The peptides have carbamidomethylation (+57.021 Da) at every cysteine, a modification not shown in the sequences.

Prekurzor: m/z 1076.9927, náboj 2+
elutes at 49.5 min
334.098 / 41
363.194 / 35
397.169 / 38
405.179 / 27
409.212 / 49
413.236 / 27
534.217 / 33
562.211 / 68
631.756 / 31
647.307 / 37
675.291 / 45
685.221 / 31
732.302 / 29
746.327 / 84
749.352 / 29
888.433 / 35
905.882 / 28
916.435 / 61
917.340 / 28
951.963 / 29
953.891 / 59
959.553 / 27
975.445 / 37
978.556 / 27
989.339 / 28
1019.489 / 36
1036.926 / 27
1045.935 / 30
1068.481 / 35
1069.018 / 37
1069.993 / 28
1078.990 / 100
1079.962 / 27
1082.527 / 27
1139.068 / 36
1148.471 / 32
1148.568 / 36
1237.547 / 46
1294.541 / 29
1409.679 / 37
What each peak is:
y3 +YAR: 409.21
y10: 1237.55
b3 +ADM(ox): 334.10
b5 +VE: 562.21
b6 +I: 675.29
b7 +A: 746.33
b9 +GL: 916.44
y17-NH3^2: 975.45
a5: 534.22
a9: 888.43
p-NH3^2: 1068.48
int. VEIA: 413.24
Assignment: ADM(ox)VEIAGLNTDLQQEYAR (0.90)
Modified residues: oxidation on M3
Elemental formula: C90H145N25O34S
Precursor mass error: -18.5 ppm
Intensity explained: 37%
Bonds covered: 6 of 18
Observed mass: 2151.971 Da

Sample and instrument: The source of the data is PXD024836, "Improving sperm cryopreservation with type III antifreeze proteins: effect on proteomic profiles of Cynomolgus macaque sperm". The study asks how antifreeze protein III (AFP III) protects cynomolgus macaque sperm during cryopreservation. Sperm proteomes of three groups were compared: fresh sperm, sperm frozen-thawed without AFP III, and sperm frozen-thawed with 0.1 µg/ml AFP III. Conditions of this sample: organism: Macaca fascicularis; material: sperm. Digestion enzyme: trypsin. The mass spectrometer was timsTOF Pro.